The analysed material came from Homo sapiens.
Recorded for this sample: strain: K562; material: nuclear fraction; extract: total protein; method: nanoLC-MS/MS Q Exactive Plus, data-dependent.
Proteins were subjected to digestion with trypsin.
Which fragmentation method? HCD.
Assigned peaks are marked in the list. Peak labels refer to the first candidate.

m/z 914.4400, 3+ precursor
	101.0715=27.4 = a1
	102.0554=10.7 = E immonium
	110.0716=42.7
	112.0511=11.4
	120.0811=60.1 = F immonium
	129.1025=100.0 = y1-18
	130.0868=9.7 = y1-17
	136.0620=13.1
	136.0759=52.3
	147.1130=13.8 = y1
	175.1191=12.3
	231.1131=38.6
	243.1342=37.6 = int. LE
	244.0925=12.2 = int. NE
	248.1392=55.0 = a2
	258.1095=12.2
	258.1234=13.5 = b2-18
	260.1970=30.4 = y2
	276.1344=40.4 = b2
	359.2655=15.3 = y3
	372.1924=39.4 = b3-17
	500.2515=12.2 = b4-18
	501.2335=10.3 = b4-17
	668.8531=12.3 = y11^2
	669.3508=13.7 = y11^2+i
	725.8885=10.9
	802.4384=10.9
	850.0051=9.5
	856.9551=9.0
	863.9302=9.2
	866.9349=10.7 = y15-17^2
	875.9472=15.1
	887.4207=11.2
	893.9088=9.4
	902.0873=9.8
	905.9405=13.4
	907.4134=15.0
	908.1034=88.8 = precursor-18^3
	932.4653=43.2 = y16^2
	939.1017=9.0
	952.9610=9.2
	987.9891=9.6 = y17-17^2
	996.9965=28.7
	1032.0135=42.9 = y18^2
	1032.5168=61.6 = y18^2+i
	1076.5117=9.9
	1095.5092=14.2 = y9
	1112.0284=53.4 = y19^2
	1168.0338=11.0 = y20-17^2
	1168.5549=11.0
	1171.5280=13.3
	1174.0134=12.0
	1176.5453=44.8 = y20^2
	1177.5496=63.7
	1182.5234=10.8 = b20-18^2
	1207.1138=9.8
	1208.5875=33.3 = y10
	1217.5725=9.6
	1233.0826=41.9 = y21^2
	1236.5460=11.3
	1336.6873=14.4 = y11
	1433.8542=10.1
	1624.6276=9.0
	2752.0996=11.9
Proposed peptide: QFLEC[Carbamidomethyl]AQNQGDIKLC[Carbamidomethyl]EGFNEVLK selected as M+1 90%
Modifications: carbamidomethylation on C5 and carbamidomethylation on C15
Molecular formula: C118H186N32O39S2
Calculated mass: 2739.2996 Da
Share of listed intensity explained: 65%
Bond coverage: 11 of 22
Observed mass: 2740.298 Da (M+1 peak)
Order not fixed by the main ion series: Q1-F2, A6-Q7, N8-I12, C15-E20